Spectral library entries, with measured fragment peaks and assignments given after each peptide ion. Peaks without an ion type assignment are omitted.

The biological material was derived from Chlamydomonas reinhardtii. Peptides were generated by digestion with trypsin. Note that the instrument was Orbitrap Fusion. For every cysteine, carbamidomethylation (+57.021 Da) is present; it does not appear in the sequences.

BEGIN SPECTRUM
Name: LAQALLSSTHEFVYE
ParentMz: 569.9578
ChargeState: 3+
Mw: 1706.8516
ProductMz | Relative | Annotation
136.075 | 999 | immonium Y
148.060 | 450 | y1
311.123 | 218 | y2
313.186 | 168 | b3
130.049 | 168 | y1-H2O
384.224 | 146 | b4
185.128 | 86 | b2
1298.662 | 84 | b12
200.103 | 81 | AQ internal
120.081 | 67 | immonium F
157.133 | 65 | a2
497.306 | 57 | b5
271.139 | 47 | AQA internal
END SPECTRUM
Assignment confidence: almost certain, 99%

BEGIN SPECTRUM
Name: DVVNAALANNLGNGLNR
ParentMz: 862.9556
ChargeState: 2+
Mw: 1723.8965
ProductMz | Relative | Annotation
1042.534 | 999 | y10
1155.623 | 789 | y11
971.504 | 575 | y9
1226.655 | 357 | y12
187.107 | 357 | a2
630.326 | 349 | y6
215.101 | 249 | b2
175.118 | 224 | y1
257.123 | 200 | NAA internal
314.170 | 194 | b3
499.248 | 190 | b5
END SPECTRUM
Assignment confidence: almost certain, 99%

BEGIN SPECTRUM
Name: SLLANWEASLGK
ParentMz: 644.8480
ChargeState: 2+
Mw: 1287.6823
ProductMz | Relative | Annotation
173.128 | 999 | a2
201.123 | 817 | b2
975.488 | 442 | y9
904.450 | 365 | y8
790.411 | 250 | y7
604.329 | 249 | y6
475.286 | 246 | y5
404.250 | 244 | y4
314.206 | 243 | b3
1088.574 | 216 | y10
204.134 | 214 | y2
157.133 | 101 | LA-CO internal
317.217 | 82 | y3
185.128 | 81 | LA internal
301.128 | 42 | NW internal
958.457 | 38 | y9-NH3
129.102 | 38 | y1-H2O
501.210 | 37 | ANWE internal
159.091 | 33 | immonium W
130.086 | 29 | y1-NH3
482.264 | 27 | b5-NH3
430.170 | 27 | NWE internal
186.123 | 26 | y2-H2O
586.316 | 25 | y6-H2O
147.113 | 23 | y1
387.168 | 23 | WEA internal
END SPECTRUM
Assignment confidence: almost certain, 99%